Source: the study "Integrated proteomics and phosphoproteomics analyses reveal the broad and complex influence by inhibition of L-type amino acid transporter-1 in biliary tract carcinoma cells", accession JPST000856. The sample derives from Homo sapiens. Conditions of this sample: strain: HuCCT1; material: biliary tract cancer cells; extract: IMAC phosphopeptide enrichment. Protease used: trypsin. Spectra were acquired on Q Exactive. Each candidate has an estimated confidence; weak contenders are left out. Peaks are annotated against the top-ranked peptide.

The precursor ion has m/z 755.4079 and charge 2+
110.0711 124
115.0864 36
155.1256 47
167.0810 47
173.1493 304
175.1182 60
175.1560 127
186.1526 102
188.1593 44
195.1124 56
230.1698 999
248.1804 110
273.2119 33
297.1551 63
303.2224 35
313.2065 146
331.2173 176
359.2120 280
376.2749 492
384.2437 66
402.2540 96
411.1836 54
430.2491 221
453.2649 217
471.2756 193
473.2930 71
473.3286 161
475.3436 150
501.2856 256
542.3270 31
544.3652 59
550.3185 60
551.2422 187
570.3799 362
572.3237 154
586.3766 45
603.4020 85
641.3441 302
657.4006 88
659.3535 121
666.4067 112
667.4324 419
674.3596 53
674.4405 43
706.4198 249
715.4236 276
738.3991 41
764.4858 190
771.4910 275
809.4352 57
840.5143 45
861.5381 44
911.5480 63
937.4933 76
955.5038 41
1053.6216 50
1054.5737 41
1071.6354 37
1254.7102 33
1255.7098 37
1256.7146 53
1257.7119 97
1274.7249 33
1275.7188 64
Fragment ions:
  376.27 y1 +K[TMT6plex]
  475.34 y2 +V
  603.40 y3 +Q
  674.44 y4 +A
  771.49 y5 +P
  359.21 b1 +[TMT6plex]-E
  430.25 b2 +A
  501.29 b3 +A
  572.32 b4 +A
  586.38 y3-NH3
  840.51 y6-H3PO4
  911.55 y7-H3PO4
  1053.62 y9-H3PO4
  641.34 b5-H3PO4
  738.40 b6-H3PO4
  809.44 b7-H3PO4
  937.49 b8-H3PO4
  331.22 a1
  402.25 a2
  473.29 a3
  706.42 p-H3PO4++
  297.16 int PAQ
  230.17 cleaved tag
Proposed sequence: [TMT6plex]-EAAAS[Phospho]PAQVK[TMT6plex]
Probability: 99%
Formula: C57[13C]8H111N14[15N]2O22P | Calculated mass: 1508.8006 Da | Backbone bonds with an ion: 9 of 9 | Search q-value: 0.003 | From protein: Treacle protein (TCOF1, Q13428) | Precursor neutral mass: 1508.801 Da | Order taken from the database: none